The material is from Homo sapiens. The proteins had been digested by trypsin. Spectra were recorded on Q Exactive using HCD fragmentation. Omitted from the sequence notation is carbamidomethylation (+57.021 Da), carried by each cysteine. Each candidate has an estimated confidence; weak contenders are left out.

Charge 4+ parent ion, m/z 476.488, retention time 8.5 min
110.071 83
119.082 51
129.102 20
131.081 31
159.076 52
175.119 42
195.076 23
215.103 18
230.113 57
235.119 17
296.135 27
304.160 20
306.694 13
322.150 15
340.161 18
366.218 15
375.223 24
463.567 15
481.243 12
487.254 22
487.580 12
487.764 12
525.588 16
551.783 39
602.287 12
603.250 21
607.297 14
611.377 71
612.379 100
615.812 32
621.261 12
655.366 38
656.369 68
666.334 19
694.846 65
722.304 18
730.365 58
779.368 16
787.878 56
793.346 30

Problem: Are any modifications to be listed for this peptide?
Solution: No reportable modification.

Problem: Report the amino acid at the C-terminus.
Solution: Arginine (R).

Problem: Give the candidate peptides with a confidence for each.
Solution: TQVDAGTQESKRPQSDR (99%)

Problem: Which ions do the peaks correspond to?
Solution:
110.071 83 ?
119.082 51 ?
129.102 20 ?
131.081 31 ?
159.076 52 ?
175.119 42 y1
195.076 23 ?
215.103 18 ?
230.113 57 b2
235.119 17 ?
296.135 27 ?
304.160 20 ?
306.694 13 ?
322.150 15 ?
340.161 18 ?
366.218 15 ?
375.223 24 ?
463.567 15 y12(3+)
481.243 12 ?
487.254 22 ?
487.580 12 ?
487.764 12 ?
525.588 16 y14(3+)
551.783 39 y9(2+)
602.287 12 y5
603.250 21 ?
607.297 14 y10-17(2+)
611.377 71 ?
612.379 100 ?
615.812 32 y10(2+)
621.261 12 ?
655.366 38 ?
656.369 68 ?
666.334 19 y11(2+)
694.846 65 y12(2+)
722.304 18 ?
730.365 58 y13(2+)
779.368 16 y14-17(2+)
787.878 56 y14(2+)
793.346 30 ?

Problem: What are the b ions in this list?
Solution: b2.